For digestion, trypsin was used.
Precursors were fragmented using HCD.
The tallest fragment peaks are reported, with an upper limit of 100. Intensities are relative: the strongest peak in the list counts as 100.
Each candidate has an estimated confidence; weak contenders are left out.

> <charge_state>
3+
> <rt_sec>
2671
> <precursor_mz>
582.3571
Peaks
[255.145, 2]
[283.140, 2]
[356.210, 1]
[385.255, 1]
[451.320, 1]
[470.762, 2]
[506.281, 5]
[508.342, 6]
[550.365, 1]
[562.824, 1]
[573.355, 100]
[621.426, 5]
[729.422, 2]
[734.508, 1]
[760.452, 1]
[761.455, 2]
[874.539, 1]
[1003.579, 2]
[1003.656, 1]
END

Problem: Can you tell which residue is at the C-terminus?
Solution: K = lysine.

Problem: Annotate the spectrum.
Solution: 451.320: y1 | 508.342: y2 | 621.426: y3 | 734.508: y4 | 729.422: b4 | 470.762: b6^2 | 506.281: b7^2 | 562.824: b8^2 | 356.210: b4-H2O^2

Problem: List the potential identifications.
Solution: (tmtpro)-VHTSPNAIIGK(tmtpro) [99%]

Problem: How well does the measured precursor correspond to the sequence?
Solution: Calculated m/z 582.3570 implies an error of +0.1 ppm.